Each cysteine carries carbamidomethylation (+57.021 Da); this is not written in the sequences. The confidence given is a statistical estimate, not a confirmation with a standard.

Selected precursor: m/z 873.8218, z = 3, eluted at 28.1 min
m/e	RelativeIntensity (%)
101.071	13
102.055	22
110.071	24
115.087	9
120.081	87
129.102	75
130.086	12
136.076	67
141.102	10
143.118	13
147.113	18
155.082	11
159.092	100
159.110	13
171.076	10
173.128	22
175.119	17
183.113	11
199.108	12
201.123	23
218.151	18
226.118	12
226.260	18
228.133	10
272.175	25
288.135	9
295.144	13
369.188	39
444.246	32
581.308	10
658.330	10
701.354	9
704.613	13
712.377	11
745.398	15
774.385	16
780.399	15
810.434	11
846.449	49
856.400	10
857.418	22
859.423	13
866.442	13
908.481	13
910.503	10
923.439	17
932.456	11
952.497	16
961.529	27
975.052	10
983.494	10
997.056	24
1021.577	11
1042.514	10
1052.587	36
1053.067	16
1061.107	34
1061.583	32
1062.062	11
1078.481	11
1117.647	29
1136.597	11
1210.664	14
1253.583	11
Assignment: VTWIQASTLKELLDLKAQHPEAK, fairly confident
Modifications: none
Explained intensity: 35%
Bond coverage: 9 of 22
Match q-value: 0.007
Measured neutral mass: 2618.444 Da
Stretches of unproven order: V1-T2, W3-L13, A17-Q18, P20-E21
Interpreted peaks: imm. Q (101.07), imm. E (102.06), imm. H (110.07), y1-18 (129.10), y1-17 (130.09), y1 (147.11), imm. W (159.09), a2 (173.13), b2-18 (183.11), b2 (201.12), y2 (218.15), b3-18 (369.19), y4 (444.25), y5 (581.31), y7 (780.40), y8 (908.48), y9 (1021.58), y10 (1136.60)

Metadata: Protease for the digest: trypsin. MS/MS acquired on Orbitrap Exploris 480.